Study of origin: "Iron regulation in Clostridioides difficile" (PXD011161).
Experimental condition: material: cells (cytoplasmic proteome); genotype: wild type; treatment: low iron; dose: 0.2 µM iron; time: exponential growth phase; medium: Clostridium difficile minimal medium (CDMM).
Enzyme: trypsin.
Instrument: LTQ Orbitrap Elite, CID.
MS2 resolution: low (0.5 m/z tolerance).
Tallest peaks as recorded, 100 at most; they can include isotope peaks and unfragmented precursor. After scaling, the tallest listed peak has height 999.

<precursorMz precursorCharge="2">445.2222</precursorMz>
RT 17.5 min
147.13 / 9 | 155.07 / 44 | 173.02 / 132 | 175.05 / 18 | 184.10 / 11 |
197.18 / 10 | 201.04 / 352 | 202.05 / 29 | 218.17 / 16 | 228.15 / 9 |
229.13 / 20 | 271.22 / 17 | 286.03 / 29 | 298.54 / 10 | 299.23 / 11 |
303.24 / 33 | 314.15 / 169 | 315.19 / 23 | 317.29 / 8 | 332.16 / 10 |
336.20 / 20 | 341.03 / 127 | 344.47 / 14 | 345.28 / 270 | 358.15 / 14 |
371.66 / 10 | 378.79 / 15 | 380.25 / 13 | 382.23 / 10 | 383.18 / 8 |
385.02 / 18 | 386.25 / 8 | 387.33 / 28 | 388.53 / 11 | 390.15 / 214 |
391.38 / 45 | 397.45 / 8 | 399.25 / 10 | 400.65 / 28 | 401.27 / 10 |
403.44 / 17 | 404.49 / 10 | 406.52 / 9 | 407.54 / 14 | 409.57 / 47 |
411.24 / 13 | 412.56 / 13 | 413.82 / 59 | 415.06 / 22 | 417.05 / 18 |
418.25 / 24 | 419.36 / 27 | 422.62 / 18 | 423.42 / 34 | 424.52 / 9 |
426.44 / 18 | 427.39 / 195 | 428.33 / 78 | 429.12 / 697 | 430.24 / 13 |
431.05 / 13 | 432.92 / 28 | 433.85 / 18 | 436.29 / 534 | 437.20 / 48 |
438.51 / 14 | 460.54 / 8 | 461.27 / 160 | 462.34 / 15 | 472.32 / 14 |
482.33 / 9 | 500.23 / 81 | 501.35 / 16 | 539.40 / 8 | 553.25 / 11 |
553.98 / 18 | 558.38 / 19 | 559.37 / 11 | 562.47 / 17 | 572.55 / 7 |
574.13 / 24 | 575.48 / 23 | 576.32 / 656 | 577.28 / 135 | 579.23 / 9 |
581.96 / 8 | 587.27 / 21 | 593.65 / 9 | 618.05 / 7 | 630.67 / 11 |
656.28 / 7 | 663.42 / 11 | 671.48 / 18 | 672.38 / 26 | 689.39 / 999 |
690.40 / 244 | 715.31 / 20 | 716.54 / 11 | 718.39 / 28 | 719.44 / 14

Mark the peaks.
y2 +QR 303.24 | y3 +S 390.15 | y4 +A 461.27 | y5 +D 576.32 | y6 +I 689.39 | y6^2 345.28 | b2 +AE 201.04 | b3 +I 314.15 | b4 +D 429.12 | b5 +A 500.23 | b6 +S 587.27 | b7 +Q 715.31 | y6-17 672.38 | a2 173.02 | parent-18^2 436.29 | b4 iso1 430.24 | y4 iso1 462.34 | b5 iso1 501.35 | y5 iso1 577.28 | y6 iso1 690.40

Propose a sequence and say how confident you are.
{"AEIDASQR": "99%"}

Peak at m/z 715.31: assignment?
The peak at m/z 715.31 belongs to b7, i.e. the first 7 residues (AEIDASQ), charge 1+.

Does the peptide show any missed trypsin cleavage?
No site was missed.